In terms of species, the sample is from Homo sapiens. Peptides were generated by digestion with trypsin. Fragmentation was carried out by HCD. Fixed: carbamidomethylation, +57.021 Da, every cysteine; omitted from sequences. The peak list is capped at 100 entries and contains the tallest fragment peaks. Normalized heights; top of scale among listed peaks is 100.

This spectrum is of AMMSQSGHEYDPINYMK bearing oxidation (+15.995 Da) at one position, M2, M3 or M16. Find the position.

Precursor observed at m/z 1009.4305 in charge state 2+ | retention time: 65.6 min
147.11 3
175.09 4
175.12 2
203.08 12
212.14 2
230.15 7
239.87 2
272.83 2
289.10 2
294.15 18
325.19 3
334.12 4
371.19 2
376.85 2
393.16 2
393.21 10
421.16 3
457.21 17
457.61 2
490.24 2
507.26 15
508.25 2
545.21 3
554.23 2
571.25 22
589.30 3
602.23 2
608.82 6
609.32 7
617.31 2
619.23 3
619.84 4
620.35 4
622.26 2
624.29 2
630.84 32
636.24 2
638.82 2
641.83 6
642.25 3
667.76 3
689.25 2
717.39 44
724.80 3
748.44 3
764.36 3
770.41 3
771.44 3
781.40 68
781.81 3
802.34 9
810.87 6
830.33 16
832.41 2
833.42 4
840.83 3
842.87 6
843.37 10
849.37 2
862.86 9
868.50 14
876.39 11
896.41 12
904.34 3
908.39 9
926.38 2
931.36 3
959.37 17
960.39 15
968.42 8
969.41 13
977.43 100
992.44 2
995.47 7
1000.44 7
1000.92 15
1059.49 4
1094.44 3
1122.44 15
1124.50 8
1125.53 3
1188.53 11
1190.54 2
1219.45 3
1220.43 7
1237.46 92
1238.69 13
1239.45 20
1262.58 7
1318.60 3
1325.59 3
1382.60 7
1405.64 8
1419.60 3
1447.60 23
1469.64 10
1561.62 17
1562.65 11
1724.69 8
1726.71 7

M16 fits y6 at 781.40, b11 at 1237.46 and b13 at 1447.60; the alternative, M3, fails to. With the modification on M16 there is a fit to y6 at 781.40, b11 at 1237.46 and b13 at 1447.60; with it on M2 there is not. The site of modification is M16; the peptide is AMMSQSGHEYDPINYM(ox)K.

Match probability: 99%
Annotated peaks: prec-64^2+ at 977.43; b11 at 1237.46; y6 at 781.40; y6-64 at 717.39; b13 at 1447.60; y4 at 571.25; y2 at 294.15; y3 at 457.21; b14 at 1561.62; b9 at 959.37; b8 at 830.33; b10 at 1122.44; y4-64 at 507.26; prec-17^2+ at 1000.92; b2 at 203.08; y7 at 896.41; y9 at 1188.53; y15-64^2+ at 876.39; y12 at 1469.64; y3-64 at 393.21; y14^2+ isotope at 843.37; a8 at 802.34; b15^2+ at 862.86; y15^2+ at 908.39; y12-64 at 1405.64; b15 at 1724.69; y2-64 at 230.15; y11 at 1382.60; prec-18^2+ at 1000.44; b11-17 at 1220.43; y14-64^2+ at 810.87; y14^2+ at 842.87; y8 at 1059.49; a2 at 175.09; b3 at 334.12; y10 at 1325.59; y1 at 147.11; b11-18 at 1219.45; a10 at 1094.44; a13 at 1419.60; internal PIN at 325.19; y11-64 at 1318.60; b4 at 421.16; y6-17 at 764.36; b11^2+ at 619.23; b12^2+ at 667.76; b6 at 636.24; y4-17 at 554.23; a4 at 393.16